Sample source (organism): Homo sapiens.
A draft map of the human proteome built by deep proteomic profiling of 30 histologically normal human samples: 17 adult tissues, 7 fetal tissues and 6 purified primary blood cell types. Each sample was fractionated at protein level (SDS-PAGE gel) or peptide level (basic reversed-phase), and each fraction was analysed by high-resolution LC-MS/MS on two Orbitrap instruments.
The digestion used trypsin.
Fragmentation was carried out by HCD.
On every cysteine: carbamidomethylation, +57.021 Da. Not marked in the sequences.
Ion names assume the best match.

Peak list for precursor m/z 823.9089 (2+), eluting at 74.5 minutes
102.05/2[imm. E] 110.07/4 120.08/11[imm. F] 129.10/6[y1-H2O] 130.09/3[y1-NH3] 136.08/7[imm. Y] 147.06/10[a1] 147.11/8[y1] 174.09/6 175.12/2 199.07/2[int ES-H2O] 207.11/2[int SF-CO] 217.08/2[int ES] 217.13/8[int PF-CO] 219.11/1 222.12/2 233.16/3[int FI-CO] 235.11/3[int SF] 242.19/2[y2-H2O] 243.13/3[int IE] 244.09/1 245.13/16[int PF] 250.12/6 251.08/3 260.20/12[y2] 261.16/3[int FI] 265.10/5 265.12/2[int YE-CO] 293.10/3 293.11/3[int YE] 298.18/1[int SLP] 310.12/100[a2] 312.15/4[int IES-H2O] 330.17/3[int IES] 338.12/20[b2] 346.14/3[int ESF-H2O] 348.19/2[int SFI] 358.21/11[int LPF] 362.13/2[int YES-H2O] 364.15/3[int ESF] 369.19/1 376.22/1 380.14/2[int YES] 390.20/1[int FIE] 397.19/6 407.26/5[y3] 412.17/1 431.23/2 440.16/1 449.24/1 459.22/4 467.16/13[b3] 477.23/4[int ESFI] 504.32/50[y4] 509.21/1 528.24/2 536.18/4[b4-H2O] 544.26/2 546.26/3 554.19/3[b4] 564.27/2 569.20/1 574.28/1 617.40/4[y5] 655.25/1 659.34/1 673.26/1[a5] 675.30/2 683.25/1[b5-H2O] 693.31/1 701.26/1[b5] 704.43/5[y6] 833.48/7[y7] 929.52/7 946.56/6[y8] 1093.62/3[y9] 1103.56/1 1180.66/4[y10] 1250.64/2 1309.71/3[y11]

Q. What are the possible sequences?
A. (carb)-MYESFIESLPFLK
ID confidence: high
Close rivals: none

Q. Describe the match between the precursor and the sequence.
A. The computed m/z is 823.9104; the error is therefore -1.8 ppm.